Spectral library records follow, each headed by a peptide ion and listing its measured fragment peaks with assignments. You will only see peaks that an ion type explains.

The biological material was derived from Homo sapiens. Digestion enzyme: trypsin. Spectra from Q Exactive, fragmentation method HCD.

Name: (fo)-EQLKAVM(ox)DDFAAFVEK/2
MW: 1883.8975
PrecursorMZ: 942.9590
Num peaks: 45
101.0712 7 Imm-Q
120.0809 45 Imm-F
129.1022 50 y1-H2O
130.0862 8 y1-NH3
147.1126 17 y1
158.0448 5 b1
242.1859 10 int. LK
258.1089 7 a2
258.1447 19 y2-H2O
268.0929 12 b2-H2O
276.1551 19 y2
286.1032 100 b2
371.1924 8 a3
375.2236 15 y3
399.1874 22 b3
522.2911 19 y4
527.2814 5 b4
537.7410 5 b9++
538.2378 6 b9++ 13C
580.3114 10 b5-H2O
593.3296 13 y5
598.3187 28 b5
611.2743 7 b10++
646.7939 6 b11++
647.2953 7 b11++ 13C
664.3665 6 y6
669.3906 5 a6
697.3878 13 b6
743.8644 9 y13++
811.4325 11 y7
910.9542 18 prec-CH4SO++
926.4666 8 y8
933.9533 5 prec-H2O++
1041.4856 8 y9
1074.4734 16 b9
1124.5255 15 y10-CH4SO
1188.5211 11 y10
1223.5928 15 y11-CH4SO
1287.5948 12 y11
1294.6300 25 y12-CH4SO
1358.6290 21 y12
1363.6213 9 b12
1422.7262 6 y13-CH4SO
1486.7230 6 y13
1487.7297 6 y13 13C
How sure: strong, 85%

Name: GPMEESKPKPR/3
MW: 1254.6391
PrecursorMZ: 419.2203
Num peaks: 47
102.0548 1 Imm-E
104.0530 12 Imm-M
127.0864 66 a2
155.0811 38 b2
175.1187 6 y1
198.1233 3 int. SK-H2O
201.1053 6 int. PM-CO
216.1339 14 int. SK
226.1545 4 int. KP
229.1002 4 int. PM
231.0968 3 int. EE-CO
233.0951 9 int. ME-CO
241.0809 2 int. EE-H2O
249.1628 13 y4++
255.1444 3 y2-NH3
258.1259 3 a3
259.0922 4 int. EE
261.0898 15 int. ME
268.1109 1 b3-H2O
272.1715 14 y2
286.1213 2 b3
313.2097 3 y5++
328.1135 3 int. EES-H2O
346.1228 1 int. EES
356.7257 12 y6++
358.1422 1 int. PME
390.1323 7 int. MEE
400.2121 41 y10+++
400.2610 4 y3
412.2421 19 y7-H2O++
413.5473 1 prec-NH3+++
421.2468 16 y7++
476.7629 30 y8-H2O++
477.1633 4 int. MEES
480.2933 2 y4-NH3
485.7682 45 y8++
487.1839 2 int. PMEE
497.3181 100 y4
542.2852 4 y9-H2O++
542.7795 3 y9-NH3++
551.2881 95 y9++
599.8170 2 y10++
625.4116 7 y5
712.4442 18 y6
823.4742 1 y7-H2O
841.4864 16 y7
970.5276 7 y8
How sure: very strong, 99%

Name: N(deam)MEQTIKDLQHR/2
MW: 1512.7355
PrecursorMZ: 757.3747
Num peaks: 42
101.0712 8 Imm-Q
102.0552 6 Imm-E
110.0714 9 Imm-H
175.1188 45 y1
212.1028 6 int. QT-H2O
219.0796 44 a2
230.1134 6 int. QT
240.0974 12 int. EQ-H2O
247.0745 35 b2
258.1082 12 int. EQ
312.1773 16 y2
376.1165 23 b3
440.2355 15 y3
504.1751 11 b4
505.7896 9 y8++
535.3105 8 y4-H2O
553.3193 56 y4
560.8137 13 y9-H2O++
561.3069 31 y9-NH3++
569.8187 18 y9++
587.2114 24 b5-H2O
605.2223 22 b5
625.3346 19 y10-H2O++
634.3397 25 y10++
651.3196 5 y5-NH3
668.3458 58 y5
690.8503 5 y11-H2O++
691.3503 5 y11-NH3++
699.8599 28 y11++
700.2957 10 b6-H2O
748.3663 28 prec-H2O++
748.8624 38 prec-NH3++
779.4147 6 y6-NH3
796.4401 100 y6
892.4990 5 y7-NH3
909.5242 63 y7
961.4286 17 b8
1010.5714 76 y8
1121.6074 10 y9-NH3
1138.6307 23 y9
1267.6722 12 y10
1339.6298 8 b11
How sure: very strong, 99%

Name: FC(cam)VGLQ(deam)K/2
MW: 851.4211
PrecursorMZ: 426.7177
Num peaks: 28
120.0806 100 Imm-F
129.1021 13 y1-H2O
130.0861 6 y1-NH3
133.0428 3 Imm-C(cam)
143.1177 3 int. GL-CO
147.1125 11 y1
171.1124 3 int. GL
215.1386 1 int. LQ(deam)-CO
232.1112 5 int. C(cam)V-CO
243.1336 2 int. LQ(deam)
258.1445 10 y2-H2O
260.1059 3 int. C(cam)V
270.1807 4 int. VGL
276.1549 11 y2
280.1110 6 a2
300.1554 2 int. GLQ(deam)
308.1058 15 b2
317.1272 8 int. C(cam)VG
353.1827 2 y6++
371.2272 2 y3-H2O
389.2383 4 y3
399.2230 4 int. VGLQ(deam)
430.2112 3 int. C(cam)VGL
446.2599 26 y4
464.1942 1 b4
545.3279 39 y5
688.3327 3 y6-NH3
705.3578 34 y6
How sure: very strong, 99%

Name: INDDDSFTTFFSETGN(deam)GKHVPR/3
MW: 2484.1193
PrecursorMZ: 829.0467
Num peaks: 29
102.0551 13 Imm-E
110.0714 36 Imm-H
120.0809 67 Imm-F
175.1189 49 y1
228.1349 54 b2
230.0772 25 int. ND
272.1717 100 y2
371.2400 13 y3
475.2498 57 y9-NH3++
508.2989 25 y4
665.3331 32 y12++
693.4146 85 y6
738.8679 15 y13++
789.3866 33 y14++
839.9138 53 y15++
865.4627 51 y8
913.4495 36 y16++
956.9632 40 y17++
966.5095 41 y9
1014.4786 28 y18++
1095.5547 29 y10
1120.9928 14 y20-NH3++
1129.4943 76 y20++
1177.5264 25 y21-H2O++
1178.0088 14 y21-NH3++
1182.5841 66 y11
1186.5221 44 y21++
1329.6539 62 y12
1476.7167 26 y13
How sure: very strong, 98%